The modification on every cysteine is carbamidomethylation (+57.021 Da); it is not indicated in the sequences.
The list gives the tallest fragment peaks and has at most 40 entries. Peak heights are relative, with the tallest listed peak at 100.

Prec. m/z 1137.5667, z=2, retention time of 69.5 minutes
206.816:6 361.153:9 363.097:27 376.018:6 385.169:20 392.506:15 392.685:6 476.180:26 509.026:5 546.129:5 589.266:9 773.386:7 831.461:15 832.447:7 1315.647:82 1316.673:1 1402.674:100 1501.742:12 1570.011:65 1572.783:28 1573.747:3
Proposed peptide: DSCLILAVSPANSDLANSDALK
Match confidence: 0.90
Modified residues: only the fixed ones
Chemical formula: C95H160N26O36S
Calculated monoisotopic mass: 2273.1209 Da
Precursor error: -0.9 ppm
Measured neutral mass: 2273.119 Da
Assigned peaks:
y8	831.461
y13	1315.647
y14	1402.674
y15	1501.742
y16	1572.783
b3	363.097
b4	476.180
b5	589.266
b7	773.386
int(SCL)	361.153

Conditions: Sample origin: Schistosoma mansoni. Experimental condition: material: esophageal fragment of adult worm; time: adult, 45 days after mouse infection. Enzyme used for proteolysis: trypsin. The mass spectrometer used for acquisition was Q Exactive HF.